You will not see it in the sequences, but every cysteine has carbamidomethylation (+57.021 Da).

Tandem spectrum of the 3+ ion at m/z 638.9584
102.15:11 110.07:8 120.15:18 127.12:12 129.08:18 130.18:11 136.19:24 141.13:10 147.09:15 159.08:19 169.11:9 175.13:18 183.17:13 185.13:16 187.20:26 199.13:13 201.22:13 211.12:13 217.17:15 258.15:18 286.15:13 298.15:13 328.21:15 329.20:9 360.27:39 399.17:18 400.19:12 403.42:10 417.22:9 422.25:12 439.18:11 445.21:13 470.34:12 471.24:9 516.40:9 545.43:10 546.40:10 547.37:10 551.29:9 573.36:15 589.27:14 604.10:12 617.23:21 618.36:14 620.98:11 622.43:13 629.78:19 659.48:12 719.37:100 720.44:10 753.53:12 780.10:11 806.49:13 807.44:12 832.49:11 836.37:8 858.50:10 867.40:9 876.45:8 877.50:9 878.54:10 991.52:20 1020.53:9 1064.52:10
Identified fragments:
  147.09 y1 +K
  422.25 y3 +FQ
  551.29 y4 +E
  622.43 y5 +A
  719.37 y6 +P
  360.27 y6^2
  832.49 y7 +I
  617.23 b6
  867.40 b8 +YS
  129.08 y1-H2O
  258.15 y2-NH3
  169.11 b2-H2O
  298.15 b3-H2O
  159.08 a2
  589.27 a6
  120.15 imm. F
  136.19 imm. Y
  720.44 y6 isotope
Possible sequences:
1. GEESDVYSSEIPAEFQK (very high)
Theoretical neutral mass: 1913.8531 Da; Mass error: +0.2 ppm; Share of listed intensity explained: 40%; Neutral mass: 1913.853 Da

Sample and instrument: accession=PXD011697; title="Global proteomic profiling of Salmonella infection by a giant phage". The material is from Salmonella phage SPN3US. Sample conditions: material: cells; medium: M9CA medium with glucose. Protein digestion was performed with trypsin. Measured on Orbitrap Fusion Lumos. MS2 resolution: low (0.5 m/z tolerance).